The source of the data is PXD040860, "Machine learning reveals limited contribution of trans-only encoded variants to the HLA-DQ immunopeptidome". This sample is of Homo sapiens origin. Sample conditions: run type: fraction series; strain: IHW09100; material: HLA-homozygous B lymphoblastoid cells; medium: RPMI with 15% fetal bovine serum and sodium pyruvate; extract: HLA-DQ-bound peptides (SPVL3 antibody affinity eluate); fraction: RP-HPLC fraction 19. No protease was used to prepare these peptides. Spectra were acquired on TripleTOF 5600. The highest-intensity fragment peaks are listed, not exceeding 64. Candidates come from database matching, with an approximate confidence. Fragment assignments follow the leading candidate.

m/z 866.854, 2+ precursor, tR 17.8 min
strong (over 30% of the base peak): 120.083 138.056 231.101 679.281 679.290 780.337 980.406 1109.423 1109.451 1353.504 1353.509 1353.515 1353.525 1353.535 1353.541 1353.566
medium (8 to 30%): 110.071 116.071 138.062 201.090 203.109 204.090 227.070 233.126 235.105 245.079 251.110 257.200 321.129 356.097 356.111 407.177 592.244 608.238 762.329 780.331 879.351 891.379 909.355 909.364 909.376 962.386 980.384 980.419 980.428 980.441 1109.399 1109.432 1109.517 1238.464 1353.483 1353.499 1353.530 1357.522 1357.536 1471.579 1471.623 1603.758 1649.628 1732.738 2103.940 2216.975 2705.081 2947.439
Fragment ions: Imm-H at 110.07 | Imm-F at 120.08 | b3-H2O at 321.13 | b6 at 608.24 | b7 at 679.28 | b8-H2O at 762.33 | b8 at 780.33 | b9-H2O at 891.38 | b9 at 909.36 | b10-H2O at 962.39 | b10 at 980.41 | b11 at 1109.45 | b12 at 1238.46 | b13 at 1353.52
Best match: SNHGPDATEAEEDFVD - firm
PTMs: none
Cleavages seen: 8 of 15
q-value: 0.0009
Protein: Tryptophan--tRNA ligase, cytoplasmic (WARS1, P23381)
Neutral mass: 1731.693 Da
Residues the ladder does not order: S1-D6, F14-D16